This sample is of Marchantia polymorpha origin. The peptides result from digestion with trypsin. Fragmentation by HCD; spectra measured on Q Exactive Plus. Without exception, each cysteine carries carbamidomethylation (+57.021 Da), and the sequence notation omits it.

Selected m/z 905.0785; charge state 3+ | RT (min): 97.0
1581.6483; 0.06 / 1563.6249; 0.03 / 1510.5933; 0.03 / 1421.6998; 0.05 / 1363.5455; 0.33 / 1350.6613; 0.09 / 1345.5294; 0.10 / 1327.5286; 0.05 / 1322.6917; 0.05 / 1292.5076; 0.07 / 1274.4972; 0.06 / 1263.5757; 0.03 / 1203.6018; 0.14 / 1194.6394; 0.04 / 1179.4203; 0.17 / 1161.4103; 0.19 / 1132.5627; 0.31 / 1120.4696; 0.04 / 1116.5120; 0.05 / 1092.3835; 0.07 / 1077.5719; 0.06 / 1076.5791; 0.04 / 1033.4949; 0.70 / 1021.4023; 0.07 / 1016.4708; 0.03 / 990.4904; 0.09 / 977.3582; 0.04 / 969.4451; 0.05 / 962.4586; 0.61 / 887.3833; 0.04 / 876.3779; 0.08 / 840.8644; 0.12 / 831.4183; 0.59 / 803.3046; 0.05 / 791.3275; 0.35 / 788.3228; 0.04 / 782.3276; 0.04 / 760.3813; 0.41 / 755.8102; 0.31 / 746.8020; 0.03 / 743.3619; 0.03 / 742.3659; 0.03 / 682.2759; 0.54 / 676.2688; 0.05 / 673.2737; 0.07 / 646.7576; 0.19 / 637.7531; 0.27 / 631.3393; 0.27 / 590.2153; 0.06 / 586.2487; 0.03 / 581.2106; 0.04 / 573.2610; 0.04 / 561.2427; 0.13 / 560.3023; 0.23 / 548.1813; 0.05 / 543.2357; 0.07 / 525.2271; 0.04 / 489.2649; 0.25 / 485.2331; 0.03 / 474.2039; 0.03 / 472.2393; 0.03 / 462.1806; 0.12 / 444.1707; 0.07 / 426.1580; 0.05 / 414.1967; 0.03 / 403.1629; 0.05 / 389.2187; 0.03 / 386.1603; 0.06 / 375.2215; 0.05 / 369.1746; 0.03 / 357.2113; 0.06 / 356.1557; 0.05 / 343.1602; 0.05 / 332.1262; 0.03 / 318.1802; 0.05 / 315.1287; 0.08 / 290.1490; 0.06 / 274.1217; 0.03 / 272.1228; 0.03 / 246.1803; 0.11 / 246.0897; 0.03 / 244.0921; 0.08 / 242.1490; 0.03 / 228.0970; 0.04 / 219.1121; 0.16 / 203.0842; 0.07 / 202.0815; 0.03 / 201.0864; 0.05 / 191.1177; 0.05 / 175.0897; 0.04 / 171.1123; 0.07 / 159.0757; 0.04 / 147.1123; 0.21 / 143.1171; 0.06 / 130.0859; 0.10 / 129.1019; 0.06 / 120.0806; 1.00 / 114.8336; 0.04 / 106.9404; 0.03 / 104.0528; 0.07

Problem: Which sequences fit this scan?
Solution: ASSSEVDDDADSLAFAVAMAEAANEVK
Confidence: almost certain

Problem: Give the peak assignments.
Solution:
- 104.0528: imm. M
- 120.0806: imm. F
- 129.1019: y1-H2O
- 130.0859: y1-NH3
- 143.1171: internal AV-CO
- 147.1123: y1
- 159.0757: b2
- 171.1123: internal AV
- 175.0897: internal AM-CO
- 191.1177: internal AF-CO
- 201.0864: internal AE
- 203.0842: internal AM
- 219.1121: internal AF
- 228.0970: b3-H2O
- 242.1490: internal AVA
- 244.0921: internal NE
- 246.1803: y2
- 272.1228: internal AEA
- 274.1217: internal AMA
- 290.1490: internal AFA
- 315.1287: b4-H2O
- 318.1802: internal FAV
- 332.1262: internal MAE
- 343.1602: internal NEV
- 357.2113: y3-H2O
- 375.2215: y3
- 389.2187: internal AFAV
- 403.1629: internal AMAE
- 414.1967: internal ANEV
- 444.1707: b5-H2O
- 462.1806: b5
- 472.2393: y4-NH3
- 489.2649: y4
- 543.2357: b6-H2O
- 560.3023: y5
- 631.3393: y6
- 742.3659: y7-H2O
- 760.3813: y7
- 831.4183: y8
- 962.4586: y9
- 977.3582: b10
- 1016.4708: y10-NH3
- 1033.4949: y10
- 1092.3835: b11
- 1132.5627: y11
- 1161.4103: b12-H2O
- 1179.4203: b12
- 1203.6018: y12
- 1274.4972: b13-H2O
- 1292.5076: b13
- 1345.5294: b14-H2O
- 1350.6613: y13
- 1363.5455: b14
- 1421.6998: y14
- 1563.6249: b16-H2O
- 1581.6483: b16

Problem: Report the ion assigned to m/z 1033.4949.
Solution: The signal at m/z 1033.4949 is annotated y10: the last 10 residues (AMAEAANEVK), charge 1+.

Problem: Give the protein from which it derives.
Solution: Protein Iojap, chloroplastic (AXG93_1027s1070, A0A176W466), residues 107 to 133.